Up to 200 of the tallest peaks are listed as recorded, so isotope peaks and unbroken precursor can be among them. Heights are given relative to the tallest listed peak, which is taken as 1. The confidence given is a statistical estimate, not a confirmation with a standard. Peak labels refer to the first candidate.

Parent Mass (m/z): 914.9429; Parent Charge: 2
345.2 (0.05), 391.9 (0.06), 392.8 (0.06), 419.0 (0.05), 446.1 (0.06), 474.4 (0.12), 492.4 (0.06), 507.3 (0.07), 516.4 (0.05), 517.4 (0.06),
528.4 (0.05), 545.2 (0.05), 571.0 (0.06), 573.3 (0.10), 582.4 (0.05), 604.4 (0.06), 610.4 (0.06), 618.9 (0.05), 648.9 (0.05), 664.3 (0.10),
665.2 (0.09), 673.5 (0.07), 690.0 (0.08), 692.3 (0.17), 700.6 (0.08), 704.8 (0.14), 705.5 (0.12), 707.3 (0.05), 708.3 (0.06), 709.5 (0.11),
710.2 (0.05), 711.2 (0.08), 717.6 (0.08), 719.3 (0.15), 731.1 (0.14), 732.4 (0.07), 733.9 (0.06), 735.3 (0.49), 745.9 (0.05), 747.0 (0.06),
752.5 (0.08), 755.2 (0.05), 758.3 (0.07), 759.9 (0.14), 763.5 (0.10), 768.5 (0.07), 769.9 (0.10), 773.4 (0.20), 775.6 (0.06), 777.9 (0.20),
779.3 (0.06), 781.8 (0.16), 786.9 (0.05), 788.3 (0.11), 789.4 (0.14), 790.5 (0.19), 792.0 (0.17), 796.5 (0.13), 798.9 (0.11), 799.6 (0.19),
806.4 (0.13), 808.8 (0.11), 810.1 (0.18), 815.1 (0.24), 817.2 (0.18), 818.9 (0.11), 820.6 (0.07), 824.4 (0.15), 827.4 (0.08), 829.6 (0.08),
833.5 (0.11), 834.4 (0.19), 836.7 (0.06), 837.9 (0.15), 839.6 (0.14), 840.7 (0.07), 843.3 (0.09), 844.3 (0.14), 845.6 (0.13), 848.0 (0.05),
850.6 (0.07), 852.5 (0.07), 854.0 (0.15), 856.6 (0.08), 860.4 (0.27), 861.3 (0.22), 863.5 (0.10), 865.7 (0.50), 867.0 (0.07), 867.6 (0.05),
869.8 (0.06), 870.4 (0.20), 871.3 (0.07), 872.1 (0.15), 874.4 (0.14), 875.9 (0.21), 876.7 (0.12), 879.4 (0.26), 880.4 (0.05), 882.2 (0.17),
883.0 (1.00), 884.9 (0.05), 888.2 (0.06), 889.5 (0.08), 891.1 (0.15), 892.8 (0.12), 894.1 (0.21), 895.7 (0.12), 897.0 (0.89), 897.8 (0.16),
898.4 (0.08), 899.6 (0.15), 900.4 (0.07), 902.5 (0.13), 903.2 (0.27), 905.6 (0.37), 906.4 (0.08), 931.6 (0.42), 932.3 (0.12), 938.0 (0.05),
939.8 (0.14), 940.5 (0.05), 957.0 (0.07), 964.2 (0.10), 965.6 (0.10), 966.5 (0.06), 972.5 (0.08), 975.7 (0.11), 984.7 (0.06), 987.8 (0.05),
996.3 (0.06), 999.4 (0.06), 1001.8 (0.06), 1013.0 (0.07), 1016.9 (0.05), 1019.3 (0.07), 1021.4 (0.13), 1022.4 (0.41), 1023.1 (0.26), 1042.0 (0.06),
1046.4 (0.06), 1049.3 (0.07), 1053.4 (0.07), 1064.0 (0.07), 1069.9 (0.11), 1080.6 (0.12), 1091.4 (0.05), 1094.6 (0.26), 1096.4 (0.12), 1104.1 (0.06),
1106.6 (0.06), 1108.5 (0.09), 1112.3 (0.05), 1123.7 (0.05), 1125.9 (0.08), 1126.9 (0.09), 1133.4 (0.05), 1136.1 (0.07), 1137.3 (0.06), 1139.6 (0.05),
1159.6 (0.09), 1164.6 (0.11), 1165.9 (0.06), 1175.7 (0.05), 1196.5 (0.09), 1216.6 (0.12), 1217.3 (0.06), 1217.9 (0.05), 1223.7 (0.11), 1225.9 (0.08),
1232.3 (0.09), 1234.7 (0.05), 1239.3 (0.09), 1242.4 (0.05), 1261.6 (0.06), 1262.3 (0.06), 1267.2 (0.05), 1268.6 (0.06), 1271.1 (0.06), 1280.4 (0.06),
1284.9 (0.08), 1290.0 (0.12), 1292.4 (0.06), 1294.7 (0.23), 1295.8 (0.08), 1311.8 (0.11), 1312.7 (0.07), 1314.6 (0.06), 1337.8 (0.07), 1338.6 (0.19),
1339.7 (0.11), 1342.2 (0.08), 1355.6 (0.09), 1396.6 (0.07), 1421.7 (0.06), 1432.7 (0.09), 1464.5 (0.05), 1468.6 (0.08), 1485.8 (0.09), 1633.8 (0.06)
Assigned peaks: 345.2 y3; 573.3 y5; 707.3 a6; 735.3 b6; 773.4 y7; 860.4 y8; 865.7 y15^2; 870.4 a7; 898.4 b7; 905.6 precursor-18^2; 931.6 y9; 1094.6 y10; 1223.7 y11; 1338.6 y12; 1339.7 y12 M+1; 1355.6 b12; 1485.8 y13
Top hit: VPFM(ox)DEYASSLVEAVR
Confidence: very strong, 99%
Chemical formula: C81H125N19O27S
Matched intensity: 16%
Bonds covered: 11 of 15
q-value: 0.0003
Protein match: phosphoglucomutase (alpha-D-glucose-1,6-bisphosphate-dependent) (KP509_39G013100, A0A8T2PY76)
Position in protein: 262-277
Organism: Ceratopteris richardii
Observed mass: 1827.871 Da

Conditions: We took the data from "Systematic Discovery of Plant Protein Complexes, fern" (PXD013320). Organism: Ceratopteris richardii. The sample: run type: fraction series; material: frond extract; extract: native extract, size exclusion chromatography. The digesting enzyme was trypsin. The mass spectrometer used for acquisition was Orbitrap Fusion. Low-resolution MS/MS; allow 0.5 m/z on fragment masses.